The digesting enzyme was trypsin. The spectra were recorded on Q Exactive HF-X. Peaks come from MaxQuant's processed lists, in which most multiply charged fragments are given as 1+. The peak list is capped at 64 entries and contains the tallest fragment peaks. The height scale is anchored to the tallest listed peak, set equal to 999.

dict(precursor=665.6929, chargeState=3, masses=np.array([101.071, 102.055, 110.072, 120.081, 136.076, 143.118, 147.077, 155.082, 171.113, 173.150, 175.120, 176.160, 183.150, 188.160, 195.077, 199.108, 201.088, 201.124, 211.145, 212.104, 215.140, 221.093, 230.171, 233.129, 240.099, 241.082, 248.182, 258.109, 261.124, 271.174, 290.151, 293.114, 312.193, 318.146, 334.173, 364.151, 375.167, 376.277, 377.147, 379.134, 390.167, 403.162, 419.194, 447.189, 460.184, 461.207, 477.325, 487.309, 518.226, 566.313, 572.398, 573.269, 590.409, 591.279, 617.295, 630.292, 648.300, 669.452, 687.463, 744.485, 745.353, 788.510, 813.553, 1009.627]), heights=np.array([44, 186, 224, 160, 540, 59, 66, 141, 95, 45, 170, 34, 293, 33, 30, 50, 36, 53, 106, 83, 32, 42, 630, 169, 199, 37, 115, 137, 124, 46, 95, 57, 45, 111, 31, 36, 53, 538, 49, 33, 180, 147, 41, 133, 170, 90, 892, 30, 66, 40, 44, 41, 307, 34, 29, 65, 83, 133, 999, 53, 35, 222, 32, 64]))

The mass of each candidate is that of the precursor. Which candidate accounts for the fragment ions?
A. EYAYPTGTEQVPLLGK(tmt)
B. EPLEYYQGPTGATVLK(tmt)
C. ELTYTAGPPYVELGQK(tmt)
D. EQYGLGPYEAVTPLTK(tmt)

Candidate D, EQYGLGPYEAVTPLTK(tmt).

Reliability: 0.99
What each peak is: y4 687.463 | y2 477.325 | whole tag 230.171 | imm Y 136.076 | y1 376.277 | y3 590.409 | PL-28 internal 183.150 | y5 788.510 | b2-18 240.099 | a1 102.055 | PYE internal 390.167 | b4-18 460.184 | PY-28 internal 233.129 | b3-18 403.162 | GP internal 155.082 | b2 258.109 | GPYE internal 447.189 | y4-18 669.452 | PY internal 261.124 | GPY internal 318.146 | PL internal 211.145 | GL internal 171.113 | PYEA internal 461.207 | b6 648.300 | b6-18 630.292 | GL-28 internal 143.118 | YE internal 293.114 | VT internal 201.124 | TP internal 199.108 | TPL internal 312.193 | y3-18 572.398 | imm Q 101.071 | YG internal 221.093 | b5-18 573.269 | b2-17 241.082 | EA internal 201.088 | YEA internal 364.151 | b7 745.353 | b5 591.279 | LT internal 215.140